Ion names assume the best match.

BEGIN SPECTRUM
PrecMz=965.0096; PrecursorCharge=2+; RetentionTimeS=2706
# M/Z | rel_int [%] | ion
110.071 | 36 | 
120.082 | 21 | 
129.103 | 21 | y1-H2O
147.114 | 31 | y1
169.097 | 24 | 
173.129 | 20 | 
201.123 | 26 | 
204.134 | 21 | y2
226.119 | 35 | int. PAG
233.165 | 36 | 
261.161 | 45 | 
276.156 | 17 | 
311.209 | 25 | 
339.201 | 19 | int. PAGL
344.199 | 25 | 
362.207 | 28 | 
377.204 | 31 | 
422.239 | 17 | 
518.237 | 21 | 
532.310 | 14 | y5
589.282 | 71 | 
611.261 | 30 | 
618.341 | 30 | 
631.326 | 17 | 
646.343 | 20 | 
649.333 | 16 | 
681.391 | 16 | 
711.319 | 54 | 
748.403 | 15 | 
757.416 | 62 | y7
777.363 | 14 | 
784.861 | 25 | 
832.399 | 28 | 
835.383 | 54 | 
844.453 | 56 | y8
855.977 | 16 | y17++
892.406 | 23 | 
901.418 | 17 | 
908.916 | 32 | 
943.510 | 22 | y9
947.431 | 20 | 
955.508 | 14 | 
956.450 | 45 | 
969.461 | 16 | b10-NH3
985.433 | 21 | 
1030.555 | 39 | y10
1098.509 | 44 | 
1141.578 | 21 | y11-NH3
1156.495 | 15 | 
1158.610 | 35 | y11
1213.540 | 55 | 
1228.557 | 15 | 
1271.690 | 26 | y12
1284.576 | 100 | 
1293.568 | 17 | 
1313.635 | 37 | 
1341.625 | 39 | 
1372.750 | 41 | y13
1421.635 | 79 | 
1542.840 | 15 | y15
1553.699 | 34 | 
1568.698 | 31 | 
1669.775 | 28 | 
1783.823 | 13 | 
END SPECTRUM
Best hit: SMPAGLTLQSVSPQSLQGK
Estimated confidence: high
PTMs: none; Monoisotopic mass: 1928.0037 Da; Precursor error: +0.5 ppm; Explained intensity: 25%; Protein: Pleckstrin homology domain containing A5 (PLEKHA5, A0A3Q1MKS3); Residues: 516-534; Observed mass: 1928.005 Da; Residues the ladder does not order: S1-M2, P3-A4, G5-L6, P13-Q14, S15-Q17

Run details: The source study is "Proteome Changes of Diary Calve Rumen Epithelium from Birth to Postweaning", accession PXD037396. Origin (species): Bos taurus. Proteolytic enzyme: trypsin. The peptide ions were fragmented by HCD; the mass spectrometer was Q Exactive HF.